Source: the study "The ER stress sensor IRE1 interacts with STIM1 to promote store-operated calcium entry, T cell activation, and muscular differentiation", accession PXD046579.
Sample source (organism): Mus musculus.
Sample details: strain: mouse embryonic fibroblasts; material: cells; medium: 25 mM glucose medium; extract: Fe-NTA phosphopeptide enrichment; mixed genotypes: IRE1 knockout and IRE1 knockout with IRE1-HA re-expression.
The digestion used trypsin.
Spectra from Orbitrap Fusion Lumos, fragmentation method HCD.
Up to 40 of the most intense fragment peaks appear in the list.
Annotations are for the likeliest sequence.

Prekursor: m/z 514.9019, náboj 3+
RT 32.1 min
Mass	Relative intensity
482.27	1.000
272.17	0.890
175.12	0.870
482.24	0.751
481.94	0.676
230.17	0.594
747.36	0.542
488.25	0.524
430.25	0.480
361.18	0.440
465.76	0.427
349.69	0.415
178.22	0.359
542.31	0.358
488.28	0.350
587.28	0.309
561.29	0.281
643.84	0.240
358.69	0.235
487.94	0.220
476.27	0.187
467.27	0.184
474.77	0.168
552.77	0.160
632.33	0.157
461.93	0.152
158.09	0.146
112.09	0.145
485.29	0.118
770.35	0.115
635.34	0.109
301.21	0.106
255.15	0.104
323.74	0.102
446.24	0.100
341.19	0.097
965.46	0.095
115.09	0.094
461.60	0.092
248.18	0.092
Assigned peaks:
y1 175.12
y2 272.17
b1 301.21
b2 430.25
b3 561.29
b4 632.33
b5 747.36
b8^2+ 552.77
y1-NH3 158.09
y2-NH3 255.15
y3-H3PO4 341.19
y6-H3PO4^2+ 349.69
b9-H3PO4^2+ 587.28
parent-H3PO4^3+ 482.24
Imm-R-NH3 112.09
tag ion 230.17
Peptide candidates:
- (tmt)-AEMADSNRS(ph)PR (confident)
Mods: a TMT 6/10/11-plex tag on the N-terminus and phosphorylation on S9 | Elemental formula: C55[13C]4H101N19[15N]O24PS | Explained intensity: 48% | Protein match: DNA (cytosine-5)-methyltransferase 1 (Dnmt1, P13864) | Residues: 117-127 | Protein's organism: Mus musculus | Precursor neutral mass: 1541.684 Da